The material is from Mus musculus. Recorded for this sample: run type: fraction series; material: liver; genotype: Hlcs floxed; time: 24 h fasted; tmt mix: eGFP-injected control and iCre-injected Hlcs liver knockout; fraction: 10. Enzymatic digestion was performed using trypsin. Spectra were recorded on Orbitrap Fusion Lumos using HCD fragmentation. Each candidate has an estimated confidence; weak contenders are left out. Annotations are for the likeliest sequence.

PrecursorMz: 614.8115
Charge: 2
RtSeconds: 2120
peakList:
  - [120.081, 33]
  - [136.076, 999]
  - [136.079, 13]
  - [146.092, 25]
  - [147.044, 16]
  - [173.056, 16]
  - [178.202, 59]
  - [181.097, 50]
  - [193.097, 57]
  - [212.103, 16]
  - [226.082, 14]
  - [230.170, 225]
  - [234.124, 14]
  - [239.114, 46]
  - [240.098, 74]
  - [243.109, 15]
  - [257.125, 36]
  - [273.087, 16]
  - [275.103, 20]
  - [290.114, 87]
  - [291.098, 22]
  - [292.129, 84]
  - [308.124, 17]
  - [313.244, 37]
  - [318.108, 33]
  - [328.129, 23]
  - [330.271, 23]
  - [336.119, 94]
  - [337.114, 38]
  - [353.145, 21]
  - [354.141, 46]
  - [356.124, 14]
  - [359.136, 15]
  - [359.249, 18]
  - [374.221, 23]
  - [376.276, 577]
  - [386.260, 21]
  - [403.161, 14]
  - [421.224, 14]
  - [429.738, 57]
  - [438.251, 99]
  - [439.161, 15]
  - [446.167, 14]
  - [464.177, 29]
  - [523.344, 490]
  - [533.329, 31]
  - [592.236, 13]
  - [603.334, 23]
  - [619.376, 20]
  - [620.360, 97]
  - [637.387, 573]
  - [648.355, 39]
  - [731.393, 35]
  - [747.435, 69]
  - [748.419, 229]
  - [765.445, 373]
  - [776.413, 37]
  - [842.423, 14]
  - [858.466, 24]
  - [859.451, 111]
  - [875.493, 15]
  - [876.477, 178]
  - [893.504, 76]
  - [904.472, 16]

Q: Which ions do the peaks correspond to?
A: 376.276 = y1; 523.344 = y2; 637.387 = y3; 765.445 = y4; 893.504 = y5; 173.056 = b2; 336.119 = b3; 464.177 = b4; 592.236 = b5; 359.249 = y1-NH3; 619.376 = y3-H2O; 620.360 = y3-NH3; 747.435 = y4-H2O; 748.419 = y4-NH3; 876.477 = y5-NH3; 318.108 = b3-H2O; 446.167 = b4-H2O; 308.124 = a3; 243.109 = int. QN; 257.125 = int. QQ; 292.129 = int. YQ; 120.081 = Imm-F; 136.076 = Imm-Y; 230.170 = cleaved tag

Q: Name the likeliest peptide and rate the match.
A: DGYQQNFK(+229.16) (prob. 99%)

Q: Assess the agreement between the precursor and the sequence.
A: Theoretical m/z 614.8116; mass error -0.2 ppm.